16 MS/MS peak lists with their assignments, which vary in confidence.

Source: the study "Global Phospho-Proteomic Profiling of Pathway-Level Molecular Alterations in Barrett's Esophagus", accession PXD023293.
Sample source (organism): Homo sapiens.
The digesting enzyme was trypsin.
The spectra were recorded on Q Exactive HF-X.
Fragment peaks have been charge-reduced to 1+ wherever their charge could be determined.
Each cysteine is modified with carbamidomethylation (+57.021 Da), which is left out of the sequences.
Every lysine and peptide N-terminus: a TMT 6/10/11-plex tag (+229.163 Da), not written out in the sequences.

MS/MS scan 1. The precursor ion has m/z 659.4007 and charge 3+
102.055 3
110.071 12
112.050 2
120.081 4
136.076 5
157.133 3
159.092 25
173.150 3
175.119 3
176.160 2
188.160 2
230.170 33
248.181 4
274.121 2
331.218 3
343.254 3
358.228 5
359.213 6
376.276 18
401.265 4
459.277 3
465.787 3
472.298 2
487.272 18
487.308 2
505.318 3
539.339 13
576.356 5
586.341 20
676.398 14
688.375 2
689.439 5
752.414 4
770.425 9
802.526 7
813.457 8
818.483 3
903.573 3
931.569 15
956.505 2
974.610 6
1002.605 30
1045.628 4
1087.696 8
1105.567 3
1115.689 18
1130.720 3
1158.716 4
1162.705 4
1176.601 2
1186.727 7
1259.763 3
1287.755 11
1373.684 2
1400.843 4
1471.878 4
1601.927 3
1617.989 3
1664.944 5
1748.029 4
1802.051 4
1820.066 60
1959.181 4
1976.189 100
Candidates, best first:
- ELSEKLELAEK (99%)
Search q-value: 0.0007
Assignments:
102.055: immonium E
230.170: tag ion
331.218: a1
359.213: b1
376.276: y1
472.298: b2
487.308: y2-H2O
505.318: y2
576.356: y3
688.375: b4
689.439: y4
818.483: y5
931.569: y6
1045.628: b5
1130.720: a6
1158.716: b6
1259.763: a7
1287.755: b7
1400.843: b8
1471.878: b9
1617.989: y10
1976.189: prec

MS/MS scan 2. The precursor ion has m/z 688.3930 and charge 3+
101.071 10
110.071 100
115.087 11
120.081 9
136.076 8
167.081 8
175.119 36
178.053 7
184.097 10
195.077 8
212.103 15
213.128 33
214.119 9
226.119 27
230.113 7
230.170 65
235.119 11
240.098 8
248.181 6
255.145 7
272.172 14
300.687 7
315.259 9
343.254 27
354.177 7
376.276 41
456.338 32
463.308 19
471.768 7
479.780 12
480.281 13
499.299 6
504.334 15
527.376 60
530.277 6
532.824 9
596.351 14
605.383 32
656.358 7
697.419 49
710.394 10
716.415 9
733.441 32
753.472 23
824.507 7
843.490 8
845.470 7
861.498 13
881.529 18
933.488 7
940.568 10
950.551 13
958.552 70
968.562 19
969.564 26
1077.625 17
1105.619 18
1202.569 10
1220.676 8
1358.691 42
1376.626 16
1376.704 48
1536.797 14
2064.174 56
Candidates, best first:
- LLAPEAGSHPQQTQK (99%)
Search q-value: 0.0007
Assignments:
101.071: immonium Q
110.071: immonium H
212.103: int QT-H2O
226.119: int PQ
230.113: int QT
230.170: tag ion
235.119: int HP
315.259: a1
343.254: b1
354.177: int PQQ
376.276: y1
456.338: b2
479.780: y6++
480.281: y6++ M+1
504.334: y2
527.376: b3
605.383: y3
716.415: y4-NH3
733.441: y4
753.472: b5
824.507: b6
843.490: y5-H2O
861.498: y5
881.529: b7
940.568: a8
950.551: b8-H2O
958.552: y6
968.562: b8
1077.625: a9
1105.619: b9
1536.797: y12

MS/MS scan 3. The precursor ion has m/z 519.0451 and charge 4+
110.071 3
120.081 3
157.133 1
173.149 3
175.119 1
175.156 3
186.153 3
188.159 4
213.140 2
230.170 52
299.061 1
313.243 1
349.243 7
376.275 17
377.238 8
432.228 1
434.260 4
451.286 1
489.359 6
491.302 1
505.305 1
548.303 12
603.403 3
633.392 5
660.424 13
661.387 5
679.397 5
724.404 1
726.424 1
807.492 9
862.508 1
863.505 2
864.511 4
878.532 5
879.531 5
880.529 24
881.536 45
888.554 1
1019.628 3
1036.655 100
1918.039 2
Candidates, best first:
- SDVKFEDRFDK (90%)
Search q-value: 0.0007
Assignments:
120.081: immonium F
230.170: tag ion
376.275: y1
432.228: b2
491.302: y2
888.554: b4

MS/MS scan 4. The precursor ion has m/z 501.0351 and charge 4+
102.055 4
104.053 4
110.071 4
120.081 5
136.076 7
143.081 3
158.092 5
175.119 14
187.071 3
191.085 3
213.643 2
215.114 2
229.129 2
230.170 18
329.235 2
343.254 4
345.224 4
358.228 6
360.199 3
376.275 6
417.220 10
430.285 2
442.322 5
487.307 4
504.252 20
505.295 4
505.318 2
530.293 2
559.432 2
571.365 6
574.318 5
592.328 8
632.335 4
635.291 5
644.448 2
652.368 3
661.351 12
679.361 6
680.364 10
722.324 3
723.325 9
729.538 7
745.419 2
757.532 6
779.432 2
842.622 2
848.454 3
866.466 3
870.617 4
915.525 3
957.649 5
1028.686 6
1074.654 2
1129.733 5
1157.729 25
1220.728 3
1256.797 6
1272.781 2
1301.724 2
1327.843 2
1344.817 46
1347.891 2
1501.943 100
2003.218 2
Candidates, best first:
- IVEYEKEM(+15.99)EK (90%)
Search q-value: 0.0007
Assignments:
102.055: immonium E
104.053: immonium M
136.076: immonium Y
230.170: tag ion
343.254: b1
376.275: y1
442.322: b2
487.307: y2-H2O
505.318: y2
571.365: b3
1074.654: y5-CH4SO
1220.728: b6

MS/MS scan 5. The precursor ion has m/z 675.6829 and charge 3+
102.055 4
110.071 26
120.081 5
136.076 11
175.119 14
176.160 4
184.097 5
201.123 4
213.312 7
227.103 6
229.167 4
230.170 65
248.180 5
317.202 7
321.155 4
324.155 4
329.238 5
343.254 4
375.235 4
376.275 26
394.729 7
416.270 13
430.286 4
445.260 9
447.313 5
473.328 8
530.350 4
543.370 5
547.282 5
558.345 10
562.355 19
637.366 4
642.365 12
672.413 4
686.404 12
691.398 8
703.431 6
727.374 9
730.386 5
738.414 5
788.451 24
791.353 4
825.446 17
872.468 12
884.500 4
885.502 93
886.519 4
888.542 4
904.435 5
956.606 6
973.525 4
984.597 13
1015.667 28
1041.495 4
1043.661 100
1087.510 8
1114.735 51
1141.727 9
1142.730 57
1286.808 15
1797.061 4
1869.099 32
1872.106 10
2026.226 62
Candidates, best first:
- VSPESNEDISTTVVYR (90%)
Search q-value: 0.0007
Assignments:
102.055: immonium E
136.076: immonium Y
175.119: y1
230.170: tag ion
321.155: y2-NH3
329.238: b1
416.270: b2
637.366: y5
642.365: b4
738.414: y6
825.446: y7
1087.510: b8

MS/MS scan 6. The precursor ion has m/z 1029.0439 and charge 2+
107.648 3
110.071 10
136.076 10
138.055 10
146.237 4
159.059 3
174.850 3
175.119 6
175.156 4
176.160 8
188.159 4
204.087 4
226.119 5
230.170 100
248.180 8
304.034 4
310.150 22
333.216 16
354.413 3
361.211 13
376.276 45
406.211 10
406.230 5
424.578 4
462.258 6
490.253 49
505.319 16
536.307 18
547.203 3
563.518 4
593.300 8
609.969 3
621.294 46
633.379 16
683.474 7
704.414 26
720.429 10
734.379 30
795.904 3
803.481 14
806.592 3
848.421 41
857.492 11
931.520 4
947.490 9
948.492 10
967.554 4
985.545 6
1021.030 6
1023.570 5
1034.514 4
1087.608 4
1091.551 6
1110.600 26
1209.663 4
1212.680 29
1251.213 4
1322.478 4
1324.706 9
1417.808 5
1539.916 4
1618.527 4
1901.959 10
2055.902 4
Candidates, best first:
- MEMINVSGYVAQEK (99%)
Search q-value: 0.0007
Assignments:
136.076: immonium Y
230.170: tag ion
333.216: a1
361.211: b1
376.276: y1
462.258: a2
490.253: b2
505.319: y2
593.300: a3
621.294: b3
633.379: y3
704.414: y4
734.379: b4
803.481: y5
848.421: b5
947.490: b6
948.492: b6 M+1
1023.570: y7
1034.514: b7
1091.551: b8
1110.600: y8
1209.663: y9

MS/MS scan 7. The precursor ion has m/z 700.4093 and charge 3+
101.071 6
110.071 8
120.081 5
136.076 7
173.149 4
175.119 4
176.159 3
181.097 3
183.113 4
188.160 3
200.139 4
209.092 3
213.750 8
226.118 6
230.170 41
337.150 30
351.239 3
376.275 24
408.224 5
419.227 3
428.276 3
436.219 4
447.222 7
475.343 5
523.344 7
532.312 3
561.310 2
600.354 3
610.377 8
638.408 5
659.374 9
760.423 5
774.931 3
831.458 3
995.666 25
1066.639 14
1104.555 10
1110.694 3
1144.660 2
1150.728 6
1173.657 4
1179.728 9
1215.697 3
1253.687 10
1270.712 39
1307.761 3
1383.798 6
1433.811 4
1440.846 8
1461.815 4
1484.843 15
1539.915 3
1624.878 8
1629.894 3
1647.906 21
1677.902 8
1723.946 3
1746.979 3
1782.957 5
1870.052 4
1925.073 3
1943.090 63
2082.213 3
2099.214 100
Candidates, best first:
- GCLVTASADKYVK (99%)
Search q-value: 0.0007
Assignments:
136.076: immonium Y
230.170: tag ion
376.275: y1
419.227: a2
447.222: b2
475.343: y2
532.312: a3
638.408: y3
659.374: b4
760.423: b5
831.458: b6
995.666: y4
1104.555: b9
1110.694: y5
1433.811: a10
1440.846: y9
1461.815: b10
1539.915: y10
1624.878: b11
1723.946: b12
2099.214: prec

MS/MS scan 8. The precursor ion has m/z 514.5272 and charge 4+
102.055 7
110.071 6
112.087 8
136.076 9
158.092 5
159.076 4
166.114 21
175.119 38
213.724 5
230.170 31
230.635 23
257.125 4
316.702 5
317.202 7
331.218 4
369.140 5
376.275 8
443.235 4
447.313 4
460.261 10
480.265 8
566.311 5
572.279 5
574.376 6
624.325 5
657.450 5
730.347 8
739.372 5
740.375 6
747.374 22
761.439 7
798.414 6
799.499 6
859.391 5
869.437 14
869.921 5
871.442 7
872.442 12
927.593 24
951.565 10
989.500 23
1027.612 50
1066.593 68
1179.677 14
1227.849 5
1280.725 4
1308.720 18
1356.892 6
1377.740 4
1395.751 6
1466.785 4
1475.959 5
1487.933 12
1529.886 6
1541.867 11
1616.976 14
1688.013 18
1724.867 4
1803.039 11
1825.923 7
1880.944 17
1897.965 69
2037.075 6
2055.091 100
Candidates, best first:
- SYNKDLESAEERR (99%)
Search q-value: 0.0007
Assignments:
102.055: immonium E
112.087: immonium R-NH3
136.076: immonium Y
158.092: y1-NH3
159.076: int SA
166.114: y2++
175.119: y1
230.170: tag ion
230.635: y3++
317.202: b1
331.218: y2
443.235: y3-NH3
460.261: y3
480.265: b2
566.311: a3
572.279: y4-NH3
730.347: y6-NH3
747.374: y6
798.414: b10++
859.391: y7-NH3
951.565: b4
989.500: y8
1066.593: b5
1179.677: b6
1280.725: a7
1308.720: b7
1377.740: b8-H2O
1395.751: b8
1466.785: b9
1724.867: b11
2055.091: prec

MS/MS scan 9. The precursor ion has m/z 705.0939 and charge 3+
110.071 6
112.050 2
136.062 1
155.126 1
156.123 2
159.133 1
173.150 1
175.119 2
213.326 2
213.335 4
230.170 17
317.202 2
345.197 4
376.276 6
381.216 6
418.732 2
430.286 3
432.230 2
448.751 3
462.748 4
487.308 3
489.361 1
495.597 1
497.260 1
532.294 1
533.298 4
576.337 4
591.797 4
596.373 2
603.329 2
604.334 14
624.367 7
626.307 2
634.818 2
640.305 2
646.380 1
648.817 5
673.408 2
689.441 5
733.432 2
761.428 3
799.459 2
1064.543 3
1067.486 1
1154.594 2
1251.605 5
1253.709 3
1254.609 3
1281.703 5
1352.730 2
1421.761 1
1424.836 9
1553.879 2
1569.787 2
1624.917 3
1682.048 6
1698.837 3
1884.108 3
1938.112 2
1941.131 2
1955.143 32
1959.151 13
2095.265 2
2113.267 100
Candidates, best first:
- SDKKYDEAIK (90%)
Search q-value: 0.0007
Assignments:
230.170: tag ion
317.202: b1
376.276: y1
432.230: b2
489.361: y2
689.441: y4
1424.836: b6
1553.879: b7
1624.917: b8
1682.048: y8
2113.267: prec

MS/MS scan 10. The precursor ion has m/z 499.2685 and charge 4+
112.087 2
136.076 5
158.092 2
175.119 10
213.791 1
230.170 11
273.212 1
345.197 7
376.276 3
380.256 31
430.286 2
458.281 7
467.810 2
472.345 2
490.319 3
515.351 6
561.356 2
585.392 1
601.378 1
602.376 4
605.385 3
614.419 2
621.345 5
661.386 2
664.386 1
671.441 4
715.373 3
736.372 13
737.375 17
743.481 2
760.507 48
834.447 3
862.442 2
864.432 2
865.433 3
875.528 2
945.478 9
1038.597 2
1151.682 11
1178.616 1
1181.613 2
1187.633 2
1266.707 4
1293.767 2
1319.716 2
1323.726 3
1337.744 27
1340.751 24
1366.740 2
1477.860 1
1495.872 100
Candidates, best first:
- AHYGGFTVQNEANK (90%)
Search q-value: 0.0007
Assignments:
136.076: immonium Y
230.170: tag ion
273.212: a1
376.276: y1
490.319: y2
561.356: y3
715.373: b5
834.447: a6
862.442: b6
945.478: b7-H2O

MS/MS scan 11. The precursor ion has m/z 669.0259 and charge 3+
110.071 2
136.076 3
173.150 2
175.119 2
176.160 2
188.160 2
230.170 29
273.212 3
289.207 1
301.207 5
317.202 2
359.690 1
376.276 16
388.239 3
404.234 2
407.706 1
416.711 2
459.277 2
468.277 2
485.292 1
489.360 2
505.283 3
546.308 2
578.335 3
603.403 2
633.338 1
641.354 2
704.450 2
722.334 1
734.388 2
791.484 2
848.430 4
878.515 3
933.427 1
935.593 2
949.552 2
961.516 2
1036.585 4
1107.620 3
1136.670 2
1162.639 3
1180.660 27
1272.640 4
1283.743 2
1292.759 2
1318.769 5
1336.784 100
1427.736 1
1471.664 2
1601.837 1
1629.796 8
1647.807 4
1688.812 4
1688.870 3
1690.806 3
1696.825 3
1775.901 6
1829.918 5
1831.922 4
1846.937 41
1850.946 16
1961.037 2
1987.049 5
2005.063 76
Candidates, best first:
- SSTGCFSNKSDK (90%)
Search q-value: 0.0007
Assignments:
230.170: tag ion
289.207: a1
317.202: b1
376.276: y1
404.234: b2
505.283: b3
578.335: y3
722.334: b5
935.593: y4
1136.670: y6
1283.743: y7
1427.736: b9
1601.837: y10
1629.796: b11
1688.870: y11
2005.063: prec

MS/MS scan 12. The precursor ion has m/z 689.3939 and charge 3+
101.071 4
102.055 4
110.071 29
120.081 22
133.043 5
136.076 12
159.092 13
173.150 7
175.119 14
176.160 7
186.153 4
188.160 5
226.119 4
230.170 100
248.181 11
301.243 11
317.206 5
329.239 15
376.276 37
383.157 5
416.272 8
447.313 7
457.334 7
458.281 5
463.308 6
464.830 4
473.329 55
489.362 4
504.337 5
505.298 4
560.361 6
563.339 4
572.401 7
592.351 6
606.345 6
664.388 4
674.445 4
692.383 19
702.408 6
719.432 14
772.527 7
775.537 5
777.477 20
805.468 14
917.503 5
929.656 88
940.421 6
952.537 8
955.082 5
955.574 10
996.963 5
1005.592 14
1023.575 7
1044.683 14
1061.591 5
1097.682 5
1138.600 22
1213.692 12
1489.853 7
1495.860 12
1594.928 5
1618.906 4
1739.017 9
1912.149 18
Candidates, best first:
- FQTLINDLDKSTGR (90%)
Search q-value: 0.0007
Assignments:
101.071: immonium Q
120.081: immonium F
175.119: y1
230.170: tag ion
505.298: b2
606.345: b3
702.408: b4-NH3
719.432: b4
777.477: y5
1005.592: y7
1061.591: b7

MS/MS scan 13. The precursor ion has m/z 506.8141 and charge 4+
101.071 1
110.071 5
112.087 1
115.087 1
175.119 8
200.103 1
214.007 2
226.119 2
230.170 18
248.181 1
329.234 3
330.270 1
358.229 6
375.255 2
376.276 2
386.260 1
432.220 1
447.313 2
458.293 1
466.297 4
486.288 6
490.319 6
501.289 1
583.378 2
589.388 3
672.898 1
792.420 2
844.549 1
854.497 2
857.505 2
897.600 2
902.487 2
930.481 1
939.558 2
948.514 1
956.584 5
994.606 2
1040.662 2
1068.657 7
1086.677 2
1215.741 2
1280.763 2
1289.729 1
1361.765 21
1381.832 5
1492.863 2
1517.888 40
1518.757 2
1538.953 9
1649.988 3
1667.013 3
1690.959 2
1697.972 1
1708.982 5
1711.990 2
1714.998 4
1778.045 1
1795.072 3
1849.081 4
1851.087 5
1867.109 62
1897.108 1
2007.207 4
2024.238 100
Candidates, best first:
- QQPQKPQAQKR (90%)
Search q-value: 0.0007
Assignments:
101.071: immonium Q
112.087: immonium R-NH3
175.119: y1
230.170: tag ion
358.229: b1
458.293: a2
486.288: b2
939.558: y6-NH3
956.584: y6
1040.662: a5
1068.657: b5
1492.863: b9
1538.953: y9
1649.988: y10-NH3
1667.013: y10
2024.238: prec

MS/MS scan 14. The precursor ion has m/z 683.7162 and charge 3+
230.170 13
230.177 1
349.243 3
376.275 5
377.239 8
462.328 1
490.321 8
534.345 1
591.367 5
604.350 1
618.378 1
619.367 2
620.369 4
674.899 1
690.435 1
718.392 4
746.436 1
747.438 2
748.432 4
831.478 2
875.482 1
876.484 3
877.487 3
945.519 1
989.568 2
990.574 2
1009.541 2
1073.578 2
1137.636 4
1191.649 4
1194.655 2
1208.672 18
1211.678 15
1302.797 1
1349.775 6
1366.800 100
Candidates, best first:
- STSVNLNQASGAVGSAK (90%)
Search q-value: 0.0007
Assignments:
230.170: tag ion
376.275: y1
534.345: y3
591.367: y4
604.350: b4
690.435: y5
718.392: b5
831.478: b6
945.519: b7
1073.578: b8

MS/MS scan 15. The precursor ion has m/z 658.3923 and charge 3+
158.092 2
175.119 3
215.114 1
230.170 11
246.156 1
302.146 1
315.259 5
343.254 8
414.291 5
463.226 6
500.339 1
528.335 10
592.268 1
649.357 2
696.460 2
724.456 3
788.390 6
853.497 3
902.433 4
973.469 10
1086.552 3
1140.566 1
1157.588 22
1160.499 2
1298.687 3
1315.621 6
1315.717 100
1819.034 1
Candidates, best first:
- VKDASPNQVAEK (60%)
- LANLLMLLSHVRHAR (5%)
Assignments for the first candidate:
230.170: tag ion

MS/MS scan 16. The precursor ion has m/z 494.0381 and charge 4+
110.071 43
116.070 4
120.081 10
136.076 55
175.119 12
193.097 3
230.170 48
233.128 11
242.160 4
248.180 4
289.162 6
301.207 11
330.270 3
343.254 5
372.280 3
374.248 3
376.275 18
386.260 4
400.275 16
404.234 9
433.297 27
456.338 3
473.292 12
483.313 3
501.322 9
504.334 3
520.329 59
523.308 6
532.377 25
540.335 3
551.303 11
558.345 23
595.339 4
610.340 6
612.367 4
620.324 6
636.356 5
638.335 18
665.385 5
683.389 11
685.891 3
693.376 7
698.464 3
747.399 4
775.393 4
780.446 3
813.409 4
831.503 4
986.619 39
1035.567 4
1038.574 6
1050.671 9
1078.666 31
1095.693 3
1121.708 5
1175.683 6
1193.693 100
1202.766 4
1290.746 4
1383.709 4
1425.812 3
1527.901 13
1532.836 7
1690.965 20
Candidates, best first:
- AVTGYKDPYSGK (99%)
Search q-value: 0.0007
Assignments:
136.076: immonium Y
230.170: tag ion
301.207: b1
372.280: a2
376.275: y1
400.275: b2
433.297: y2
473.292: int KD
483.313: b3-H2O
501.322: b3
520.329: y3
540.335: b4-H2O
558.345: b4
636.356: int YKD
665.385: y4-H2O
683.389: y4
693.376: int GYKD
780.446: y5
1050.671: a6
1078.666: b6
1175.683: b7-H2O
1193.693: b7
1290.746: b8